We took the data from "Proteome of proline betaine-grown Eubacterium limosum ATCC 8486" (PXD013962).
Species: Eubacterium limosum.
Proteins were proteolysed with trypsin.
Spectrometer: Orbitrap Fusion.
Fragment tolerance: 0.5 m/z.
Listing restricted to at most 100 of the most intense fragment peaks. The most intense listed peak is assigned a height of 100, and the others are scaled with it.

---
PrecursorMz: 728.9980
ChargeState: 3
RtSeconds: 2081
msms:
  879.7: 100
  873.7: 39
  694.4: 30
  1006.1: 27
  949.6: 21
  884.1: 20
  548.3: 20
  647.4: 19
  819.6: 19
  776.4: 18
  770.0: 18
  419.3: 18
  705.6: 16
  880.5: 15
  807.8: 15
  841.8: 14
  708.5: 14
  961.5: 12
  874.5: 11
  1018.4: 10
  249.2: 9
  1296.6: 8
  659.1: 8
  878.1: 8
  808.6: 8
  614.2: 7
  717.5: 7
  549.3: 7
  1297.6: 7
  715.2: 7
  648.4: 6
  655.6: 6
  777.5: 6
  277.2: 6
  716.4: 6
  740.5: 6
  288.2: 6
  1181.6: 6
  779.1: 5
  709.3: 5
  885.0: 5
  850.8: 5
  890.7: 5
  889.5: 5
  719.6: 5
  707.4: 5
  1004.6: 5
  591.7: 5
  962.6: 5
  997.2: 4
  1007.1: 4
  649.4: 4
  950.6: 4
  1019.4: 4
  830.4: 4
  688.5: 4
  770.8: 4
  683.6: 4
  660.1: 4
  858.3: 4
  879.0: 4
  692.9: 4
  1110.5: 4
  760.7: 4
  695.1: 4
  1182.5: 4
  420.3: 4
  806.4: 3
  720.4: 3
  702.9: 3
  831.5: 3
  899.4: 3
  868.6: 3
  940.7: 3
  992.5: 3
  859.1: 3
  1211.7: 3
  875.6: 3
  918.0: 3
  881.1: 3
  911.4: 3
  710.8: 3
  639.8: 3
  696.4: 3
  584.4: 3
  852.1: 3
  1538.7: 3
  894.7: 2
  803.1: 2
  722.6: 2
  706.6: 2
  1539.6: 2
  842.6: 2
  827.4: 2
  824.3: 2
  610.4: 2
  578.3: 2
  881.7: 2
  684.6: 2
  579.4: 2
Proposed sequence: QNLEETDMGYDLEVEMIR (prob. 99%)
PTMs: none | Chemical formula: C91H145N23O35S2 | Explained intensity: 38% | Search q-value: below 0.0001 | Precursor neutral mass: 2183.972 Da
Marked peaks: [(288.2, "y2"), (419.3, "y3"), (548.3, "y4"), (647.4, "y5"), (776.4, "y6"), (889.5, "y7"), (1004.6, "y8"), (584.4, "y9^2"), (830.4, "b7"), (961.5, "b8"), (1018.4, "b9"), (1181.6, "b10"), (1296.6, "b11"), (705.6, "b12^2"), (1538.7, "b13"), (770.0, "b13^2"), (819.6, "b14^2"), (884.1, "b15^2"), (949.6, "b16^2"), (1006.1, "b17^2"), (420.3, "y3 isotope"), (549.3, "y4 isotope"), (648.4, "y5 isotope"), (777.5, "y6 isotope"), (962.6, "b8 isotope"), (1019.4, "b9 isotope"), (1182.5, "b10 isotope"), (1297.6, "b11 isotope"), (1539.6, "b13 isotope")]